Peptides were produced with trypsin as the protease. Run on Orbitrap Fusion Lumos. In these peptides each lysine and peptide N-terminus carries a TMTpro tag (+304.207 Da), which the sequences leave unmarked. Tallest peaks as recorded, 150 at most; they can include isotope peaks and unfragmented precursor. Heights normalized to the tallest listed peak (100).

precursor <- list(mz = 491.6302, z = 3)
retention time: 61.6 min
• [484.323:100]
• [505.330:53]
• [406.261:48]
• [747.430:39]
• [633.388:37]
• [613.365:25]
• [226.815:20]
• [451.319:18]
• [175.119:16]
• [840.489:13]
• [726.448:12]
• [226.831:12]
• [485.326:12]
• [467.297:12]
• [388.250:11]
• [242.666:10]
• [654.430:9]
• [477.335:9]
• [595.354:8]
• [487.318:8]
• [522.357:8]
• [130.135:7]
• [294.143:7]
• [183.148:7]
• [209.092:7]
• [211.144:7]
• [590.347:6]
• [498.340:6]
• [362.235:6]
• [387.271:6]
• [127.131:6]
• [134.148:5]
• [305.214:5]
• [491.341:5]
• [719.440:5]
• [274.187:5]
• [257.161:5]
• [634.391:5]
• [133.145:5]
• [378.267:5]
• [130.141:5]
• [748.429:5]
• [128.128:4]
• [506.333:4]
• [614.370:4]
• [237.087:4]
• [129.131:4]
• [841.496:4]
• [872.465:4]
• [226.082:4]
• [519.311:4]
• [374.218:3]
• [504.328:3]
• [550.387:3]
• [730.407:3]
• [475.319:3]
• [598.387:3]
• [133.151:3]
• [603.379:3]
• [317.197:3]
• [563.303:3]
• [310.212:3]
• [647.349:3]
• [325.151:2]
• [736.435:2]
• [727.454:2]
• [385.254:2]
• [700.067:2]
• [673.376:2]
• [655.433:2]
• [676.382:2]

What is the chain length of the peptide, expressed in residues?
10 residues in total.

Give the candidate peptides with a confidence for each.
TVQNLEPIVR (99%)

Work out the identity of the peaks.
mz,ion
484.32,y4
505.33,b2
406.26,b1
747.43,b4
633.39,b3
613.37,y5
175.12,y1
840.49,y7
726.45,y6
485.33,y4 M+1
467.30,y4-NH3
242.67,y4++
477.34,a2
595.35,y5-H2O
487.32,b2-H2O
130.14,reporter
183.15,internal-PI-CO
211.14,internal-PI
387.27,y3
127.13,reporter
134.15,reporter
305.21,whole tag
719.44,a4
274.19,y2
257.16,y2-NH3
634.39,b3 M+1
133.15,reporter
378.27,a1
130.14,reporter
748.43,b4 M+1
128.13,reporter
506.33,b2 M+1
614.37,y5 M+1
129.13,reporter
841.50,y7 M+1
730.41,b4-NH3
133.15,reporter
310.21,internal-PIV
727.45,y6 M+1

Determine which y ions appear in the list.
y1, y2, y3, y4, y5, y6 and y7.